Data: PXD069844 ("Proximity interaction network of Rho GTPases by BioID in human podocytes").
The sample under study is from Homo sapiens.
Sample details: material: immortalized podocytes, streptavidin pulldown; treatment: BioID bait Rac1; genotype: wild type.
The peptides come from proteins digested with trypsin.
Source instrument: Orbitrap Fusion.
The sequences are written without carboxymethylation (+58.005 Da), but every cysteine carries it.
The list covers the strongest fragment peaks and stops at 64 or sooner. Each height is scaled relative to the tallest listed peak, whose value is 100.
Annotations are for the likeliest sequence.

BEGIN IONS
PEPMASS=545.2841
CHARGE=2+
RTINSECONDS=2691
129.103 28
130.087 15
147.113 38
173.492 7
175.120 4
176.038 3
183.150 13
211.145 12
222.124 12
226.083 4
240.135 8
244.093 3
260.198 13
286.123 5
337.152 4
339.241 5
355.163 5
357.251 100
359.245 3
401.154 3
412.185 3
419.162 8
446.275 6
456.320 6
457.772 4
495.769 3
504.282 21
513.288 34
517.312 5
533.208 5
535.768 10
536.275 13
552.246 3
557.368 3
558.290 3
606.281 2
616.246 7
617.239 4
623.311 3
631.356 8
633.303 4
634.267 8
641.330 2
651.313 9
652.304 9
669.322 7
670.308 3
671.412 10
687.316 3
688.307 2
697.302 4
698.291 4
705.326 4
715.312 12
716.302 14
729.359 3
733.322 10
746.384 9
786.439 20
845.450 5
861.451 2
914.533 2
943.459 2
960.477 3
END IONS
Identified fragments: y3 at 357.251, y1 at 147.113, prec-CH4SO^2 at 513.288, y1-H2O at 129.103, y7 at 786.439, y1-NH3 at 130.087, y2 at 260.198, int(PL-CO) at 183.150, b6-H2O at 715.312, int(PL) at 211.145, y6 at 671.412, b6 at 733.322, b3 at 419.162, b2-CH4SO at 240.135, b5-H2O at 616.246, b6-CH4SO at 669.322, y4 at 456.320, b3-CH4SO at 355.163, b4 at 533.208, b2-H2O at 286.123, y3-H2O at 339.241, a6 at 705.326, y8^2 at 457.772, y5 at 557.368, b1 at 176.038, b3-H2O at 401.154, b8 at 943.459, y8 at 914.533
Possible sequences:
#1 (+27.99)-M(+15.99)KDNTVPLK, probability 0.90
Elemental formula: C46H80N12O16S
Mass error: +0.0 ppm
Explained intensity: 65%
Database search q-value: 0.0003
Observed mass: 1088.554 Da
Order not fixed by the main ion series: none